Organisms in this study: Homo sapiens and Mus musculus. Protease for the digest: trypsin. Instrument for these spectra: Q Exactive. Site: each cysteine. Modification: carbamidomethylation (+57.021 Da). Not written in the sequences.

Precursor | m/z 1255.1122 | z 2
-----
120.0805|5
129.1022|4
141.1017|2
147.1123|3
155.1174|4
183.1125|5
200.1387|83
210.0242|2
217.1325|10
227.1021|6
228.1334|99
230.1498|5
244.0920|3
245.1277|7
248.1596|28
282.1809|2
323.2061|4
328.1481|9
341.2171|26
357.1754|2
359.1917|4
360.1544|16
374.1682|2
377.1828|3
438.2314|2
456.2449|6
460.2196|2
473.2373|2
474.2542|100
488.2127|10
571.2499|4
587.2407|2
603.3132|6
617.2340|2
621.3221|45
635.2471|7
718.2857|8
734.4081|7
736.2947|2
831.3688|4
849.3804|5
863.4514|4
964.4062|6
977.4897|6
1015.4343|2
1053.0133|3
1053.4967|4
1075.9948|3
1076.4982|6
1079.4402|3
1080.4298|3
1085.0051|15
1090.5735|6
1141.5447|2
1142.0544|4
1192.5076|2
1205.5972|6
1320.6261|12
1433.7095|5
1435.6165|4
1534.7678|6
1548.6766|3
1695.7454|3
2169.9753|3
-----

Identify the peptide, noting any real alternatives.
#1 NIIPFDQM[+15.9949]TIDDLNEIFPETK (prob. 99%)

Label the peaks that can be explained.
120.0805,immonium F
129.1022,y1-H2O
147.1123,y1
200.1387,a2
217.1325,internal PF-CO
227.1021,internal PE
228.1334,b2
230.1498,y2-H2O
244.0920,internal DQ
245.1277,internal PF
248.1596,y2
323.2061,b3-H2O
328.1481,internal PET
341.2171,b3
357.1754,internal LNE
359.1917,y3-H2O
360.1544,internal PFD
374.1682,internal FPE
456.2449,y4-H2O
473.2373,internal IPFD
474.2542,y4
488.2127,internal PFDQ
621.3221,y5
635.2471,internal PFDQM[+15.9949]
734.4081,y6
736.2947,internal PFDQM[+15.9949]T
863.4514,y7
977.4897,y8
1075.9948,y18-H2O^2
1076.4982,b9
1085.0051,y18^2
1090.5735,y9
1141.5447,y19^2
1142.0544,y19^2 iso1
1205.5972,y10
1320.6261,y11
1433.7095,y12
1534.7678,y13

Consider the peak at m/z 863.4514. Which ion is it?
The signal at m/z 863.4514 is annotated y7: the last 7 residues (EIFPETK), charge 1+.